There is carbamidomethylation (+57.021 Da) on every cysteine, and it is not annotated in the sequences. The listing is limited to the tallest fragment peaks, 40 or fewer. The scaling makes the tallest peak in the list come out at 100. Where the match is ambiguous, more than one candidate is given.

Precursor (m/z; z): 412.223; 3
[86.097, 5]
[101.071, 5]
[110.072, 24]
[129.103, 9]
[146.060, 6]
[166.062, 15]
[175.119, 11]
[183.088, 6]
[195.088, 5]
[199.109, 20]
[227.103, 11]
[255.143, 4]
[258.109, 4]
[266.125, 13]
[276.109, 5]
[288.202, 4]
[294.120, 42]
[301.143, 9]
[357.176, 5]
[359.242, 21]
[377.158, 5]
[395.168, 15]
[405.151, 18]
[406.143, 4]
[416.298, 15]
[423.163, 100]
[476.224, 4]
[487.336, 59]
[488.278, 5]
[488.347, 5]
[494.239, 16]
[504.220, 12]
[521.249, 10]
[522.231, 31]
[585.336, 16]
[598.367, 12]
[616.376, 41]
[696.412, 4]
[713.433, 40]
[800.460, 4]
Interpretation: [+27.9949]-HQEVPEALRK (probable, 90%)
PTMs: formylation on the N-terminus | Monoisotopic mass: 1233.6466 Da | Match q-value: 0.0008 | Protein's organism: Sordaria macrospora | Observed mass: 1233.647 Da | Stretches of unproven order: L8-K10
Peak assignments: [(416.298, "y3+"), (487.336, "y4+"), (616.376, "y5+"), (713.433, "y6+"), (166.062, "b1+"), (294.120, "b2+"), (423.163, "b3+"), (522.231, "b4+"), (129.103, "y1-H2O+"), (598.367, "y5-H2O+"), (696.412, "y6-NH3+"), (276.109, "b2-H2O+"), (405.151, "b3-H2O+"), (504.220, "b4-H2O+"), (301.143, "b5-H2O++"), (266.125, "a2+"), (395.168, "a3+"), (494.239, "a4+"), (199.109, "internal PE-CO"), (227.103, "internal PE"), (258.109, "internal QE"), (357.176, "internal QEV"), (86.097, "immonium L/I"), (101.071, "immonium Q"), (110.072, "immonium H")]

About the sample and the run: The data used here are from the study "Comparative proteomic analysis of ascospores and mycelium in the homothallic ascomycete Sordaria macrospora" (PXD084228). Derived from Sordaria macrospora. Sample conditions: genotype: wild type; medium: SWG medium. The digestion used trypsin. Acquisition: HCD on Q Exactive HF.